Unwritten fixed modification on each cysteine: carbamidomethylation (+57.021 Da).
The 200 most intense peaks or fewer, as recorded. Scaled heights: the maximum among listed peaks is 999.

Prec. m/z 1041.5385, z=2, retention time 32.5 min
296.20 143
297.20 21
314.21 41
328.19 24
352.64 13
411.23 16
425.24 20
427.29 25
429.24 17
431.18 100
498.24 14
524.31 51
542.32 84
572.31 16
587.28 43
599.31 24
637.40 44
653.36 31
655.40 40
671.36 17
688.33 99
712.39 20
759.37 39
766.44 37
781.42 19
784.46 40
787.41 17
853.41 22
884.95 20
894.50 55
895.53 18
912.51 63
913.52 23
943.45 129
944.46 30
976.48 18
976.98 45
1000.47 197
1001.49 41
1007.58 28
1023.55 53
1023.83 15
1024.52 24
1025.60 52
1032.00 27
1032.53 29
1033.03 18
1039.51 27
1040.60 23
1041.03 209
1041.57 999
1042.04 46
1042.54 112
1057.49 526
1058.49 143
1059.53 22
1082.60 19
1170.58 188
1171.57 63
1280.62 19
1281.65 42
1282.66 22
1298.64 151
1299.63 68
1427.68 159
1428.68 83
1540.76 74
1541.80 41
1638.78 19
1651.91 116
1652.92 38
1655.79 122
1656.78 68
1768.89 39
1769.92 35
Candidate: LTVLDLEQLGGPSATRPEGE (0.99)
Mods: none
Chemical formula: C89H148N24O33
Calculated mass: 2081.0641 Da
Cleavages seen: 13 of 19
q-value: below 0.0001
Peak assignments:
b3-H2O	296.20
b3-H2O isotope	297.20
b3	314.21
int. VLD	328.19
b4	427.29
int. TVLD	429.24
y4	431.18
b5-H2O	524.31
b5	542.32
y5	587.28
b6-H2O	637.40
b6	655.40
y6	688.33
y7	759.37
b7-H2O	766.44
b7	784.46
y17++	884.95
b8-H2O	894.50
b8	912.51
b8 isotope	913.52
y9	943.45
y9 isotope	944.46
y19-NH3++	976.48
y10	1000.47
b9-H2O	1007.58
b9	1025.60
precursor-H2O++	1032.53
precursor-H2O++ isotope	1033.03
y11	1057.49
y11 isotope	1058.49
b10	1082.60
y12	1170.58
y13-H2O	1280.62
y13	1298.64
y13 isotope	1299.63
y14	1427.68
y14 isotope	1428.68
y15	1540.76
y16-NH3	1638.78
b16	1651.91
b16 isotope	1652.92
y16	1655.79
y16 isotope	1656.78
y17	1768.89

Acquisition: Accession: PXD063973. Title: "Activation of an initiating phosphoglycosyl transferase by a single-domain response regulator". The biological material was derived from Myxococcus xanthus DK 1622. The sample: strain: DK1622 background; material: cells. Proteolysis: trypsin. MS instrument: Orbitrap Exploris 480 | fragmentation: HCD.